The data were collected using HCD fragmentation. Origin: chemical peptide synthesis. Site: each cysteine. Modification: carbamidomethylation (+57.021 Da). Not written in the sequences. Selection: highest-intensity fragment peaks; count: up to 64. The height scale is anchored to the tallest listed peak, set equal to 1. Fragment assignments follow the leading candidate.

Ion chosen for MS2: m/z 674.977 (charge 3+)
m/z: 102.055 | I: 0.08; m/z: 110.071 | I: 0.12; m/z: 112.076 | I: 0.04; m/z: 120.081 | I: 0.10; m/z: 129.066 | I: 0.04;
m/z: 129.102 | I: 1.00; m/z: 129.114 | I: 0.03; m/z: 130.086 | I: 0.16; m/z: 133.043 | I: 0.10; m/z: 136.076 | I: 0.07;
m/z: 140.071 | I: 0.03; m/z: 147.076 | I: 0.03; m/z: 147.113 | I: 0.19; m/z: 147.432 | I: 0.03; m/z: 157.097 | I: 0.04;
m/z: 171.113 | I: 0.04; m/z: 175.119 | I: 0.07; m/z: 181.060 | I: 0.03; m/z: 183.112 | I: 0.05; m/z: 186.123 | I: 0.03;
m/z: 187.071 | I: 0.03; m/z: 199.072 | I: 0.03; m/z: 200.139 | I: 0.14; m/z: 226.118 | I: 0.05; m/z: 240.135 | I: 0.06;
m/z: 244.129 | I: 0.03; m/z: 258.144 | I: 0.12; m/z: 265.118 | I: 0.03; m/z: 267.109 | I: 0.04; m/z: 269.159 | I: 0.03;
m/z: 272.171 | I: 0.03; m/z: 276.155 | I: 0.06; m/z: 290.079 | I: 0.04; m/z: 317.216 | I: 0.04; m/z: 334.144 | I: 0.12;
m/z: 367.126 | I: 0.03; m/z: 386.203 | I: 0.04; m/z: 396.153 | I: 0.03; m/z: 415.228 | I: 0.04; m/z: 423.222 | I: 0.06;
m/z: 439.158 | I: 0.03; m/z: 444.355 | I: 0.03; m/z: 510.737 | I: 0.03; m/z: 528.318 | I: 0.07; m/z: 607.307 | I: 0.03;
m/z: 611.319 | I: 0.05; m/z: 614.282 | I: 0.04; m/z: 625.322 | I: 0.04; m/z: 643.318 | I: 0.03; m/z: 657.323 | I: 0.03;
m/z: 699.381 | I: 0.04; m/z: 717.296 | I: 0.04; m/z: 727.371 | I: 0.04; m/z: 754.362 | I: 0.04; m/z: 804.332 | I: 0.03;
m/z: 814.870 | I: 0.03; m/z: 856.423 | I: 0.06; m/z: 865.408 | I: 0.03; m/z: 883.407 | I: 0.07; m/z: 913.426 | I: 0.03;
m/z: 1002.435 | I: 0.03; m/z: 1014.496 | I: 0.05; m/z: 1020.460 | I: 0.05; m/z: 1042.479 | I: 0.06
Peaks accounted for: y1 at 147.113; y2 at 276.155; y3 at 423.222; y5 at 625.322; y6 at 754.362; y7 at 883.407; y8 at 1020.460; y8^2 at 510.737; b2 at 200.139; y1-H2O at 129.102; y1-NH3 at 130.086; y2-H2O at 258.144; y5-H2O at 607.307; y7-H2O at 865.408; y8-H2O at 1002.435; b2-NH3 at 183.112; b3-H2O at 269.159; int(HEE) at 396.153; Imm-E at 102.055; Imm-H at 110.071; Imm-F at 120.081; Imm-C(cam) at 133.043
Leading candidate: AKSSCNQNLHEETTFEK, high
Modifications: only the fixed ones
Monoisotopic mass: 2021.9113 Da
Measured neutral mass: 2021.909 Da
Stretches of unproven order: A1-K2, S3-L9